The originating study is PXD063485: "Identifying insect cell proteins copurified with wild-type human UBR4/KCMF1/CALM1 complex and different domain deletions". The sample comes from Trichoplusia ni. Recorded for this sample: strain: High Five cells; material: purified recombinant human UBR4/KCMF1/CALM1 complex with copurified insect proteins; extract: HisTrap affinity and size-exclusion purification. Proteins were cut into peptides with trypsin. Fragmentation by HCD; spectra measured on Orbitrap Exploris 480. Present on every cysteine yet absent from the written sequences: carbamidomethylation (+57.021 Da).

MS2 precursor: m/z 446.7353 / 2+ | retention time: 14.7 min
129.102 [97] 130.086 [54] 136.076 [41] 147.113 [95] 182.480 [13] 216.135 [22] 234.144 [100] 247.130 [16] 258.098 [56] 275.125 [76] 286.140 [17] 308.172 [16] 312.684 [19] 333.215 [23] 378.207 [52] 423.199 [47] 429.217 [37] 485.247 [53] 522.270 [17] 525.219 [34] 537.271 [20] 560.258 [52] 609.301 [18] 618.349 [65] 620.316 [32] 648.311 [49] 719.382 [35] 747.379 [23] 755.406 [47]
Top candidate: HHGIDVSK (0.99)
PTMs: none
Theoretical neutral mass: 891.4563 Da
Precursor mass error: -0.2 ppm
Share of listed intensity explained: 64%
Backbone bonds with an ion: 5 of 7
Annotated peaks:
- 129.102: y1-H2O
- 130.086: y1-NH3
- 147.113: y1
- 216.135: y2-H2O
- 234.144: y2
- 247.130: a2
- 275.125: b2
- 286.140: int(GID)
- 308.172: int(HGI)
- 333.215: y3
- 378.207: y7²⁺
- 423.199: int(HGID)
- 560.258: b5
- 618.349: y6
- 755.406: y7